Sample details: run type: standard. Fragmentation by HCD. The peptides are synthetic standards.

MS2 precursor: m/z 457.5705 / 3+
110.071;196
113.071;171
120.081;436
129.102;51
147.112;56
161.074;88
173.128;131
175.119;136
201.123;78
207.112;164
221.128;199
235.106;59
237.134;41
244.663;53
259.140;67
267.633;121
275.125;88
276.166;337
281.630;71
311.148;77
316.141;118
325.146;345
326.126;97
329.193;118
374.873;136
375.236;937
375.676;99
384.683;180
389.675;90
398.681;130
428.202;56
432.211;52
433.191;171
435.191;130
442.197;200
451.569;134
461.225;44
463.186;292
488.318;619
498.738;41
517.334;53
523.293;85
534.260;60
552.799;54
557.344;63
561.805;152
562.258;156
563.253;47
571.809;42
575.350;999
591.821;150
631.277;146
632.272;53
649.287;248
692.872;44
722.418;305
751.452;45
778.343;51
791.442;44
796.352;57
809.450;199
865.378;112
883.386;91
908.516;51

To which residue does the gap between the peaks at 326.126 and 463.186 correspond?
The gap equals 137.060 and corresponds to histidine (H), which has a residue mass of 137.059.

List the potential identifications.
GMHHVSFSLVTR
Match confidence: 99%

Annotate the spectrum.
575.350 y5, 375.236 y3, 488.318 y4, 120.081 immonium F, 325.146 b6^2, 276.166 y2, 722.418 y6, 463.186 b4, 649.287 b6, 442.197 b8^2, 809.450 y7, 110.071 immonium H, 433.191 b8-18^2, 207.112 internal SF-28, 562.258 b5, 591.821 y10^2, 631.277 b6-18, 175.119 y1, 451.569 parent-18^3, 173.128 internal SL-28, 398.681 b7^2, 435.191 a4, 316.141 b6-18^2, 865.378 b8-18, 326.126 b3, 883.386 b8, 389.675 b7-18^2, 161.074 a2, 275.125 internal HH, 523.293 y9^2, 201.123 internal SL, 281.630 b5^2, 259.140 y2-17, 557.344 y5-18, 534.260 a5, 235.106 internal SF, 796.352 b7, 244.663 y4^2, 778.343 b7-18, 908.516 y8, 461.225 internal HHVS, 791.442 y7-18, 498.738 b9^2, 237.134 internal HV

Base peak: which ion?
mz=575.350; ion=y5; description=the last 5 residues (SLVTR), charge 1+

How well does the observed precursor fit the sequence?
Compared with the calculated m/z (457.5714), the error amounts to -2.1 ppm.

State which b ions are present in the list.
b3, b4, b5, b6, b7, b8 and b9.